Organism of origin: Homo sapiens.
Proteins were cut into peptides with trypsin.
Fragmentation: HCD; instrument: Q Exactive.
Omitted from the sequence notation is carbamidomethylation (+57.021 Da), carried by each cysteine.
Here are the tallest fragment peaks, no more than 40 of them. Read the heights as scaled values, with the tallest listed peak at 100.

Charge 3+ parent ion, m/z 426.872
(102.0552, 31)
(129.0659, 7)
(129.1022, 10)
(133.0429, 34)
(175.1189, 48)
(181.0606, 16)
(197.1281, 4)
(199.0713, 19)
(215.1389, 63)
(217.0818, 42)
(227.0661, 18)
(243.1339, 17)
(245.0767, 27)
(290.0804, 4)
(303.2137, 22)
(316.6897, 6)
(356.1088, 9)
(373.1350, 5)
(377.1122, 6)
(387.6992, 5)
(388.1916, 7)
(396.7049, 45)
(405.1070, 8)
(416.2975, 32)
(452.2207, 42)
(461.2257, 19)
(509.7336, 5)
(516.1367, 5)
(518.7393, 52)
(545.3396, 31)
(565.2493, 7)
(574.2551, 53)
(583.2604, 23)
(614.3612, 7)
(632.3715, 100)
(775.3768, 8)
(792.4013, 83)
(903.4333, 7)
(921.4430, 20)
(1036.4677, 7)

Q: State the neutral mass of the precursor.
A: The m/z less the proton mass (1.00728), all multiplied by 3, is 1277.594 Da.

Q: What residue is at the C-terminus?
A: Arginine, written R.

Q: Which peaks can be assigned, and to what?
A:
mz,ion
632.3715,y5+
792.4013,y6+
215.1389,a2+
574.2551,y9-H2O++
518.7393,y8++
175.1189,y1+
396.7049,y6++
217.0818,int(SE)
452.2207,y7-H2O++
133.0429,imm. C(cam)
416.2975,y3+
545.3396,y4+
102.0552,imm. E
245.0767,int(ED)
583.2604,y9++
303.2137,y2+
921.4430,y7+
461.2257,y7++
199.0713,int(SE-H2O)
227.0661,int(ED-H2O)
243.1339,b2+
775.3768,y6-NH3+
405.1070,int(DEC)
1036.4677,y8+
614.3612,y5-H2O+
388.1916,y6-NH3++
903.4333,y7-H2O+
316.6897,y5++
377.1122,int(ECS)
509.7336,y8-H2O++
387.6992,y6-H2O++
290.0804,int(EC)

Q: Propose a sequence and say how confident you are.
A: LEDECSELKR
Estimated probability: 0.99

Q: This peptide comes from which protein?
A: Myosin-7 (MYH7, P12883), residues 943 to 952.

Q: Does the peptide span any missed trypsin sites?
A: 1, after K9.

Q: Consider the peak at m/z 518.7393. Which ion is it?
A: At m/z 518.7393: y8++, corresponding to the last 8 residues (DECSELKR), charge 2+.